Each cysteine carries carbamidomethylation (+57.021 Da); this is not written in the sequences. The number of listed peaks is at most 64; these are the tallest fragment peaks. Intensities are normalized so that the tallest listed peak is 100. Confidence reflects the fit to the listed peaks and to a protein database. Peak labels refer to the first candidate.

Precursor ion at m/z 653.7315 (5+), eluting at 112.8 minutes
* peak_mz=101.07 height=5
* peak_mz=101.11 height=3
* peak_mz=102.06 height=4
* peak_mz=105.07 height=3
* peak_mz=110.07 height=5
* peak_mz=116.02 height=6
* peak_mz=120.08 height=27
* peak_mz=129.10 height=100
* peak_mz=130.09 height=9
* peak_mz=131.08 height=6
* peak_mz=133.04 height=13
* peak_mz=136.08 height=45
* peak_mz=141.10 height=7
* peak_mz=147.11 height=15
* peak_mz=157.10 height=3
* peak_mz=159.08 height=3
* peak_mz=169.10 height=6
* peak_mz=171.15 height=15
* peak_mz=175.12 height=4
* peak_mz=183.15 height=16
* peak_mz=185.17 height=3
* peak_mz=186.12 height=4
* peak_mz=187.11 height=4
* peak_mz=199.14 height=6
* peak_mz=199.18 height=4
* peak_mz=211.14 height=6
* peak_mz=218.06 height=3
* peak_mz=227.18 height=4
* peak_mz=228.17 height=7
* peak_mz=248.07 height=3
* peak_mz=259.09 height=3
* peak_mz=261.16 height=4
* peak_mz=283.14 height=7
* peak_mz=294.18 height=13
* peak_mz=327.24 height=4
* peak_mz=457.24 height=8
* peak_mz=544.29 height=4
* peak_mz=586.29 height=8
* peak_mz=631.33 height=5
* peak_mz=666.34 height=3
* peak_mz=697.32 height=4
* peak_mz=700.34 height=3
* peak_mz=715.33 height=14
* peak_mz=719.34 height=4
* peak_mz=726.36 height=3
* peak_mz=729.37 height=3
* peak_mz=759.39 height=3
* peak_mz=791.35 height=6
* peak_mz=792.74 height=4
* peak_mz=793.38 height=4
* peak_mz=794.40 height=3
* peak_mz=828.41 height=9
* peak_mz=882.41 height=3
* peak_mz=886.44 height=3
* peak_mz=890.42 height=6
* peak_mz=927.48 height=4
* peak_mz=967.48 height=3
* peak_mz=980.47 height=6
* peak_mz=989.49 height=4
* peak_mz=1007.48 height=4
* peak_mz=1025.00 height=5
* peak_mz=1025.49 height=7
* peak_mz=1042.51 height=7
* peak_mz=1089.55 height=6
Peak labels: 147.11 -> y1 | 294.18 -> y2 | 457.24 -> y3 | 586.29 -> y4 | 715.33 -> y5 | 828.41 -> y6 | 927.48 -> y7 | 1042.51 -> y8 | 793.38 -> y13++ | 967.48 -> y16++ | 1025.00 -> y17++ | 726.36 -> y18+++ | 759.39 -> y19+++ | 228.17 -> b2 | 327.24 -> b3 | 544.29 -> b5 | 631.33 -> b6 | 791.35 -> b7 | 890.42 -> b8 | 989.49 -> b9 | 666.34 -> b12++ | 129.10 -> y1-H2O | 130.09 -> y1-NH3 | 697.32 -> y5-H2O | 1025.49 -> y8-NH3 | 211.14 -> b2-NH3 | 101.11 -> a1 | 157.10 -> internal VG | 171.15 -> internal VV-CO | 186.12 -> internal GK | 199.14 -> internal VV | 218.06 -> internal GC | 248.07 -> internal CS | 259.09 -> internal EE | 101.07 -> immonium Q | 102.06 -> immonium E | 120.08 -> immonium F | 133.04 -> immonium C(cam) | 136.08 -> immonium Y
Best candidate: KVVGCSCVVVKDYGKESQAKDVIEEYFK (firm)
Modifications: only the fixed ones
Chemical formula: C144H230N36O46S2
Calculated monoisotopic mass: 3263.6206 Da
Bond coverage: 19 of 27
Protein: Small ribosomal subunit protein eS12 (RPS12, P25398)
Organism: Homo sapiens

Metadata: Sample organism: Homo sapiens. Conditions of this sample: material: peripheral blood mononuclear cells; treatment: inflammatory stimulation; extract: cytoplasmic protein fraction; method: Q Exactive, shotgun LC-MS/MS. Cleaved with trypsin. These are HCD spectra.